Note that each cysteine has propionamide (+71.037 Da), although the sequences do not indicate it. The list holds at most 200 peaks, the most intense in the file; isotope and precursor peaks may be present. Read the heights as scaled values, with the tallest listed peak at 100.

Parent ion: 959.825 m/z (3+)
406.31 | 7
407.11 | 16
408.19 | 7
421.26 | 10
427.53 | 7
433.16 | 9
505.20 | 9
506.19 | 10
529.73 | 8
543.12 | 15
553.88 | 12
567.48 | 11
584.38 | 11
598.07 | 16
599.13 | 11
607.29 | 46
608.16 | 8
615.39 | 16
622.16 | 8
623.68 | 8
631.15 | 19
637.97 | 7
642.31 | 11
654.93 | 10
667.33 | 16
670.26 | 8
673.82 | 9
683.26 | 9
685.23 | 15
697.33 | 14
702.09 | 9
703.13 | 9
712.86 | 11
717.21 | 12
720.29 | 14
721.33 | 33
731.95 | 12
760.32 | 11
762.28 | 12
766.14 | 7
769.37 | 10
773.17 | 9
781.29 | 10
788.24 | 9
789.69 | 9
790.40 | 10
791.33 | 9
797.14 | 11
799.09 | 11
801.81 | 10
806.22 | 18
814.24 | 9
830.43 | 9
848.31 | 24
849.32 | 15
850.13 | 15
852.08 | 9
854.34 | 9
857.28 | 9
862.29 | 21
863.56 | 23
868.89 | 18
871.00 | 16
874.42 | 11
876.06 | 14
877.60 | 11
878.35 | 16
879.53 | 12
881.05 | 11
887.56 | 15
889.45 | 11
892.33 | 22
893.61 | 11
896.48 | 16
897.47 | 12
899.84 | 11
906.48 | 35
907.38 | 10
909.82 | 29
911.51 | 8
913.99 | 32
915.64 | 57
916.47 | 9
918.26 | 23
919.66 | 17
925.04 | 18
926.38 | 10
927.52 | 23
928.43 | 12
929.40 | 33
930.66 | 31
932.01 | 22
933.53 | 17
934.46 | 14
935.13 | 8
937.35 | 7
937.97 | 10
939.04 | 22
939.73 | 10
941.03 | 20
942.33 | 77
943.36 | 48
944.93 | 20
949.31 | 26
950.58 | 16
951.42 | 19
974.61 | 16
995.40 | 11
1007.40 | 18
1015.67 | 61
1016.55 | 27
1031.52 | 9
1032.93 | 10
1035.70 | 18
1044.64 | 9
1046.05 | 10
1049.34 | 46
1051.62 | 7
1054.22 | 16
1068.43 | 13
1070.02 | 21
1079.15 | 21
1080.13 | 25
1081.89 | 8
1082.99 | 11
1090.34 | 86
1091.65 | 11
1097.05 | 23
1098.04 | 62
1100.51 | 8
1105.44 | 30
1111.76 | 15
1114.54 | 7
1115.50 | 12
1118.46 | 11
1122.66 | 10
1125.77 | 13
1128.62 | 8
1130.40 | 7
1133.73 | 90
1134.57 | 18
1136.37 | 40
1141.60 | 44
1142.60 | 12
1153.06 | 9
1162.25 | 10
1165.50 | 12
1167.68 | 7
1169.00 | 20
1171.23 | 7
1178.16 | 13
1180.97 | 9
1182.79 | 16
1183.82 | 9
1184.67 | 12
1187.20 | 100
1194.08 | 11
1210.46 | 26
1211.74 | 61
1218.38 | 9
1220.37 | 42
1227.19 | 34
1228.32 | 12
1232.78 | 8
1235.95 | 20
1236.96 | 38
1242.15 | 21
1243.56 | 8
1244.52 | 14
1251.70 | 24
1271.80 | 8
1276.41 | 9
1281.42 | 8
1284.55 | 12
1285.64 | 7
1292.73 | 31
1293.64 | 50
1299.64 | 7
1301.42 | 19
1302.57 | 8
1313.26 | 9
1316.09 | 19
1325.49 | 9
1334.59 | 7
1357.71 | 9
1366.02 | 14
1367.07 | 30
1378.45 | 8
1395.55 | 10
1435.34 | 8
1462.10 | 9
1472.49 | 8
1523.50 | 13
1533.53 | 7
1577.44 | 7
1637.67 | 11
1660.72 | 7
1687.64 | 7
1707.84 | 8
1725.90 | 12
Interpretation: M[Oxidation]VVASDKDGQPVTAEDLGVTGALTVLM[Oxidation]K (99%)
Mods: oxidation on M1 and oxidation on M27
Theoretical neutral mass: 2876.4511 Da
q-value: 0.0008
Source protein: Monofunctional C1-tetrahydrofolate synthase, mitochondrial (Mthfd1l, Q3V3R1)
Observed mass: 2876.453 Da
Order not shown by the fragments: M1-D6, K7-D8, G9-V12, T13-A14, E15-L17, V19-T20, G21-A22, M27-K28
Labelled peaks: 407.11 -> y3; 506.19 -> y4; 607.29 -> y5; 608.16 -> y5 M+1; 720.29 -> y6; 731.95 -> y14++; 830.43 -> b16++ or y8-H2O; 862.29 -> b8; 906.48 -> b18-H2O++; 915.64 -> b18++; 1015.67 -> b20++; 1105.44 -> y11; 1130.40 -> y22++; 1136.37 -> b23++; 1227.19 -> b25-H2O++; 1243.56 -> b12; 1292.73 -> b26++

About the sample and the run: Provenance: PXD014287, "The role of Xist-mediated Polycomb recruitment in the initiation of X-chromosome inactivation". Sample from Mus musculus. Sample conditions: strain: male embryonic stem cells, Xist-TetOP; material: differentiating embryonic stem cells; treatment: doxycycline (Xist induction); dose: 1.5 µg/ml; time: day 3 of differentiation; medium: LIF withdrawal differentiation medium (DMEM, 10% FBS); extract: Xist ChIRP pull-down, SDS-PAGE separated. The digesting enzyme was trypsin. MS used: LTQ Orbitrap Velos. Fragment m/z values are accurate only to about 0.5.